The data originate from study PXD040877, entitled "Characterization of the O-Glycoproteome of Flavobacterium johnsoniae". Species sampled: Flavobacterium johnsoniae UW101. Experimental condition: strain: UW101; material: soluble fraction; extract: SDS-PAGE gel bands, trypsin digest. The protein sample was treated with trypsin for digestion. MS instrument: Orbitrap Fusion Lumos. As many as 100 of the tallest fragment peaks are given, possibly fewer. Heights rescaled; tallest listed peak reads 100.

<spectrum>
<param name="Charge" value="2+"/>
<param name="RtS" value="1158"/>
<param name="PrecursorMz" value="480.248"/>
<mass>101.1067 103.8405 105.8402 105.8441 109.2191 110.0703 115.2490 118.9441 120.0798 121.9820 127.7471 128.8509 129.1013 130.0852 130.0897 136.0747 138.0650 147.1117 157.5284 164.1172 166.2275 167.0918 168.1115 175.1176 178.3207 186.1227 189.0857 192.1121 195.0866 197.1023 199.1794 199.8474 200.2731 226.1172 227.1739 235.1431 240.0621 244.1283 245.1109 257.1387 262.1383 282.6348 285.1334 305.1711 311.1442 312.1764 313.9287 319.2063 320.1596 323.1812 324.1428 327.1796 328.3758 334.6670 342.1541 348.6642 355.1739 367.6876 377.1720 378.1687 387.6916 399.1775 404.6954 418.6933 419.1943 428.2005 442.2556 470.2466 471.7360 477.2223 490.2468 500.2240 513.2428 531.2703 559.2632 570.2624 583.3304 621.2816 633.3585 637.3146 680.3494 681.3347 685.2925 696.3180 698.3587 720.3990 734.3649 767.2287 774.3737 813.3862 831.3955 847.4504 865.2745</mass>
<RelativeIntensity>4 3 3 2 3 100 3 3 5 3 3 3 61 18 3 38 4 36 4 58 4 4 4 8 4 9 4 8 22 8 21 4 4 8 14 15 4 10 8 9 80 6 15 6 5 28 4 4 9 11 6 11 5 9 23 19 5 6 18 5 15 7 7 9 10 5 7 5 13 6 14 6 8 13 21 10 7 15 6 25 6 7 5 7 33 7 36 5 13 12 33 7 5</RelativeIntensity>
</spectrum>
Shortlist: {"KGHFLDDK": 0.99}
Calculated monoisotopic mass: 958.4872 Da
Cleavages seen: 7 of 7
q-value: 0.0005
Protein match: 2OG-Fe(II) oxygenase (Fjoh_2839, A5FG14)
Protein positions: 40-47
Organism: Flavobacterium johnsoniae
Precursor neutral mass: 958.481 Da
Termini: one end was not made by the enzyme
Fragment matches: y1 at 147.1117; y2 at 262.1383; y4 at 490.2468; y5 at 637.3146; y6 at 774.3737; y6++ at 387.6916; y7 at 831.3955; b2 at 186.1227; b3 at 323.1812; b4 at 470.2466; b5 at 583.3304; b6 at 698.3587; b7 at 813.3862; y1-H2O at 129.1013; y1-NH3 at 130.0852; y2-H2O at 244.1283; y2-NH3 at 245.1109; b2-H2O at 168.1115; b3-H2O at 305.1711; b6-H2O at 680.3494; b6-NH3 at 681.3347; a1 at 101.1067; a4 at 442.2556; parent-NH3++ at 471.7360; int GH-CO at 167.0918; int GH at 195.0866; int HF-CO at 257.1387; int HF at 285.1334; int GHF at 342.1541; int HFLD at 513.2428; imm. H at 110.0703; imm. F at 120.0798